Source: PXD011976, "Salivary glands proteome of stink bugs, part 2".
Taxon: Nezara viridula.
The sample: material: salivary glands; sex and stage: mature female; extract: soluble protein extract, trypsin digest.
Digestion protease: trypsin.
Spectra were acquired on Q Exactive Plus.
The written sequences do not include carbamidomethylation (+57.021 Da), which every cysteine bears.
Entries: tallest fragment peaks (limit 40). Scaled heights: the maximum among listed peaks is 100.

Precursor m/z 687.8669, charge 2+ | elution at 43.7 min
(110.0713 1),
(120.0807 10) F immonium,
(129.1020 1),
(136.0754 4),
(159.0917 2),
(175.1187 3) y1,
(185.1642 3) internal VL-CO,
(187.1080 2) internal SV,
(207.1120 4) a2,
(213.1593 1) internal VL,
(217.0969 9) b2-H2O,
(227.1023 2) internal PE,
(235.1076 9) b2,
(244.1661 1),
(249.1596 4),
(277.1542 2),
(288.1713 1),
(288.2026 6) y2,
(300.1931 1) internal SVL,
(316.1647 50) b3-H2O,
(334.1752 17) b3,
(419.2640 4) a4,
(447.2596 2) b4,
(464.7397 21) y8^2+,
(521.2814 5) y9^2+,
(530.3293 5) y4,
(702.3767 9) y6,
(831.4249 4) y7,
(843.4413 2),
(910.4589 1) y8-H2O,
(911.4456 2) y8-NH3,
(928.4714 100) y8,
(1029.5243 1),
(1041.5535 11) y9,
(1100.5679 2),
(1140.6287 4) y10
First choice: FSVLPEGDLEIR, confident, 99%
Mods: none; Molecular formula: C62H99N15O20; Theoretical neutral mass: 1373.7191 Da; Precursor error: +0.1 ppm; Bond coverage: 8 of 11; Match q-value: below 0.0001; Source protein: Neuroglian (NEZAVI_LOCUS4484, A0A9P0EAJ8); Protein positions: 473-484; Order taken from the database: F1-S2, G7-D8, L9-E10